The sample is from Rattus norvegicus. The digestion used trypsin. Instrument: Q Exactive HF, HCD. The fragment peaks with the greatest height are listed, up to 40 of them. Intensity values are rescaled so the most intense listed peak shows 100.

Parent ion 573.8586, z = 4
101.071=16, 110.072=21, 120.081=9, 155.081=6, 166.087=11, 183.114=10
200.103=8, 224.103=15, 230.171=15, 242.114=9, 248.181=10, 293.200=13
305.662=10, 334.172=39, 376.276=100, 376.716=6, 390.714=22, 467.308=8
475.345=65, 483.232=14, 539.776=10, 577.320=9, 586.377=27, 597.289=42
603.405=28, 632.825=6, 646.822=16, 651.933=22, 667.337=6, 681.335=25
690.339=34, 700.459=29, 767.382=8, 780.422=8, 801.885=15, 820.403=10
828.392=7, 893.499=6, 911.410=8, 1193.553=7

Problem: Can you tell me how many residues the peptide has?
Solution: The peptide has 14 residues.

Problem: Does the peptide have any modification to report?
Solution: Yes, modified as follows: a TMT 6/10/11-plex tag on the N-terminus, a TMT 6/10/11-plex tag on K11 and a TMT 6/10/11-plex tag on K14.

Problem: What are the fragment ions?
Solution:
| m/z | ion |
|---|---|
| 376.276 | y1 |
| 475.345 | y2 |
| 603.405 | y6++ |
| 651.933 | y7++ |
| 700.459 | y8++ |
| 467.308 | y8+++ |
| 305.662 | b3++ |
| 667.337 | b4 |
| 334.172 | b4++ |
| 780.422 | b5 |
| 390.714 | b5++ |
| 893.499 | b6 |
| 110.072 | imm(H) |
| 230.171 | tag ion |

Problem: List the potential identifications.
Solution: (tmt)-ENHGLLPPLYK(tmt)PVK(tmt), 99%

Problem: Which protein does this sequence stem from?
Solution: Transmembrane protein 130 (Tmem130, A0ABK0M060), residues 429 to 442.

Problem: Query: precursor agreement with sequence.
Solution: m/z calculated: 573.8566. Resulting error: +3.4 ppm.

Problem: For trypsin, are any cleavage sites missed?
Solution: Missed cleavages: none.

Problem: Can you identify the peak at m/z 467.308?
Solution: m/z 467.308: y8+++, the last 8 residues (PPLYKPVK), charge 3+.